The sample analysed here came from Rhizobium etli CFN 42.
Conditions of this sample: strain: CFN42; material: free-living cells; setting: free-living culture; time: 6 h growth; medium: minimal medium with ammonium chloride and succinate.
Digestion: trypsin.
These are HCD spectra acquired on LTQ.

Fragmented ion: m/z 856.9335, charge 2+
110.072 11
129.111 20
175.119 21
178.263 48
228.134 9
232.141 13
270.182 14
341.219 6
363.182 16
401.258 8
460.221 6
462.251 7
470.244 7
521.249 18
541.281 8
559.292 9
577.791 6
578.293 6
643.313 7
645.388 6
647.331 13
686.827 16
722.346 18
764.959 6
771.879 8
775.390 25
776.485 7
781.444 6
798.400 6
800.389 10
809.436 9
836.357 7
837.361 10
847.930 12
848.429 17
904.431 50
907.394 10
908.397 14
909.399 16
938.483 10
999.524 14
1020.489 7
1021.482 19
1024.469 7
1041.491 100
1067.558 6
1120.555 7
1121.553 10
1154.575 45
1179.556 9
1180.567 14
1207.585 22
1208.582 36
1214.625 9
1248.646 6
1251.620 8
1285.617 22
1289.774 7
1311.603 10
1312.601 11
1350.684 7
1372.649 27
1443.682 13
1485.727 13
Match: LGVASMLHEQNAVMGR [very strong, 99%]
Chemical formula: C71H121N23O22S2
Precursor error: +1.5 ppm
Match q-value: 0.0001
Measured neutral mass: 1711.852 Da
Stretches of unproven order: N11-A12
Ions assigned: 175.119: y1, 232.141: y2, 363.182: y3, 462.251: y4, 647.331: y6, 775.390: y7, 904.431: y8, 1041.491: y9, 521.249: y9 2+, 1154.575: y10, 577.791: y10 2+, 1285.617: y11, 643.313: y11 2+, 1372.649: y12, 686.827: y12 2+, 1443.682: y13, 722.346: y13 2+, 771.879: y14 2+, 800.389: y15 2+, 270.182: b3, 341.219: b4, 559.292: b6, 809.436: b8, 938.483: b9, 1251.620: b12, 1350.684: b13, 1024.469: y9-NH3, 541.281: b6-H2O, 781.444: a8, 847.930: prec-H2O 2+, 228.134: int GVA, 110.072: immonium H, 578.293: y10 2+ iso1, 848.429: prec-H2O 2+ iso1